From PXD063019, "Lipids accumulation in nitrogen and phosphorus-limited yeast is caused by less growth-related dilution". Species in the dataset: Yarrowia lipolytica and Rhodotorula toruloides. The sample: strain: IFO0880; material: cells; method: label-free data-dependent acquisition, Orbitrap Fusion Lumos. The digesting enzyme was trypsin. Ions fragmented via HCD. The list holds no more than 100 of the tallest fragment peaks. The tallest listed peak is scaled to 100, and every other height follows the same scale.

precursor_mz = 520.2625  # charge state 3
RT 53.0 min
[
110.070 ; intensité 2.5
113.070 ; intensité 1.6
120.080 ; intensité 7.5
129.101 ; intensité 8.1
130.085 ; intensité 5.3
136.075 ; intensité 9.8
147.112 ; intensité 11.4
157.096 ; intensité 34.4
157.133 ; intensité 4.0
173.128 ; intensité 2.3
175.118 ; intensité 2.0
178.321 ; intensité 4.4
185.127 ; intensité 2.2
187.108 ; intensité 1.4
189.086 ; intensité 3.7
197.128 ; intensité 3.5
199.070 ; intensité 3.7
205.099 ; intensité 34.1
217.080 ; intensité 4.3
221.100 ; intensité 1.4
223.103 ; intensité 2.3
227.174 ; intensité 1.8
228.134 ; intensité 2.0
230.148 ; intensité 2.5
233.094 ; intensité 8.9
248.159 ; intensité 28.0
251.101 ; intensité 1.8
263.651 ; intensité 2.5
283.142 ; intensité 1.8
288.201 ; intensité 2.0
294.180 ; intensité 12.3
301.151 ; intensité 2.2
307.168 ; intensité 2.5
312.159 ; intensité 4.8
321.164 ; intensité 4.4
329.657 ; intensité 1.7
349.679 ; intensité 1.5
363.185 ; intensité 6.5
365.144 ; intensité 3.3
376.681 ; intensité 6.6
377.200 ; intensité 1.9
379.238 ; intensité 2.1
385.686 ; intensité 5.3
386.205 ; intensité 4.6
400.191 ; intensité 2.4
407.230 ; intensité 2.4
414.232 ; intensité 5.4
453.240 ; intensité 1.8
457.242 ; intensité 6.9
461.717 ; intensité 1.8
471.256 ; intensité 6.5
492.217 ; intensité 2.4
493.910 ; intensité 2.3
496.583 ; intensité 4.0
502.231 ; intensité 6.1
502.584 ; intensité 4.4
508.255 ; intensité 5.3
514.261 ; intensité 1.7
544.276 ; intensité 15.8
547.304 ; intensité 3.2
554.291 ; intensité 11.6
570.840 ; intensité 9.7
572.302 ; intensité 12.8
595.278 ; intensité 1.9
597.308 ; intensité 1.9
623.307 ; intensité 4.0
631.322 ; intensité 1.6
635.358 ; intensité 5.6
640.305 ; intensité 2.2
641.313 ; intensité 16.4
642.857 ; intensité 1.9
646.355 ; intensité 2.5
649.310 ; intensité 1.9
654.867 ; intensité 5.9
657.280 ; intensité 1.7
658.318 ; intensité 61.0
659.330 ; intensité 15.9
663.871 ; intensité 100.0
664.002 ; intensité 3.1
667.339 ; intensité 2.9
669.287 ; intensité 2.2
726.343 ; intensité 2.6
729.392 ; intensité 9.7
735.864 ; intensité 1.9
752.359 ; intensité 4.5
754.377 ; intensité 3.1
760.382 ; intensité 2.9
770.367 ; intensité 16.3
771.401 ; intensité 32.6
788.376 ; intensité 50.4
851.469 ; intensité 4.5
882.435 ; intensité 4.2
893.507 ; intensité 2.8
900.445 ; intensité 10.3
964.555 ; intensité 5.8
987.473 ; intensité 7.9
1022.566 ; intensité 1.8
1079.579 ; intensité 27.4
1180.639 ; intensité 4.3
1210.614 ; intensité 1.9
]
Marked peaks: y1 (147.112); y2 (294.180); y3 (457.242); y4 (544.276); y5 (658.318); y5^2 (329.657); y6 (771.401); y6^2 (386.205); y7 (900.445); y8 (987.473); b3 (301.151); b4 (414.232); b5 (471.256); b6 (572.302); b7 (659.330); b8 (788.376); b10^2 (508.255); y1-H2O (129.101); y1-NH3 (130.085); y5-H2O (640.305); y6-NH3 (754.377); y6-H2O^2 (377.200); y7-H2O (882.435); b3-H2O (283.142); b5-H2O (453.240); b6-H2O (554.291); b7-H2O^2 (321.164); b8-H2O (770.367); b8-H2O^2 (385.686); a8 (760.382); prec-H2O^3 (514.261); int(TS) (189.086); int(SE-H2O) (199.070); int(SE) (217.080); int(IN) (228.134); int(SY) (251.101); int(NSY) (365.144); F immonium (120.080); Y immonium (136.075)
Rank 1: KGDLGTSEINSYFK (confidence 65%) or KGDIGTSEINSYFK (confidence 35%)
Leucine and isoleucine cannot be told apart here.